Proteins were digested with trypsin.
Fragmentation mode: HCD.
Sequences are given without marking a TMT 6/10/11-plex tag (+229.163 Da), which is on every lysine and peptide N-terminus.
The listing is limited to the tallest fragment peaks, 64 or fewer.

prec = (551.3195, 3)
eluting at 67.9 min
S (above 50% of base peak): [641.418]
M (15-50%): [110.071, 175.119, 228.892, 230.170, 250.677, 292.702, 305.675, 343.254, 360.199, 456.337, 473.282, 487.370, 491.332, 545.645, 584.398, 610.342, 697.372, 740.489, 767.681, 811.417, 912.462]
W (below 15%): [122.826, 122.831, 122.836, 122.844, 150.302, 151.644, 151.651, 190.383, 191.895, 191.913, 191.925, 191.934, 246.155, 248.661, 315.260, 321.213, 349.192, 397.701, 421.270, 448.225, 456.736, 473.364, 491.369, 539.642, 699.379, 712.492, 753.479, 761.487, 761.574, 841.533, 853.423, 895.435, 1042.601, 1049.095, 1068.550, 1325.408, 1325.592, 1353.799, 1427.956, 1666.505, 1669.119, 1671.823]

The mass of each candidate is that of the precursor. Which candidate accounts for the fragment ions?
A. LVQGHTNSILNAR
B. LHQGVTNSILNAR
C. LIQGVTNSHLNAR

C, namely LIQGVTNSHLNAR.

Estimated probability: 99%
Peak assignments: H immonium (110.07), y1 (175.12), tag ion (230.17), y2 (246.16), y5^2 (305.68), a1 (315.26), b1 (343.25), y6^2 (349.19), y3 (360.20), y7-NH3^2 (397.70), y8-NH3^2 (448.23), b2 (456.34), y8^2 (456.74), y4 (473.28), precursor-NH3^3 (545.65), b3 (584.40), y5 (610.34), b4 (641.42), y6 (697.37), a5 (712.49), b5 (740.49), y7 (811.42), b6 (841.53), y8-NH3 (895.44), y8 (912.46), b8 (1042.60), y10 (1068.55)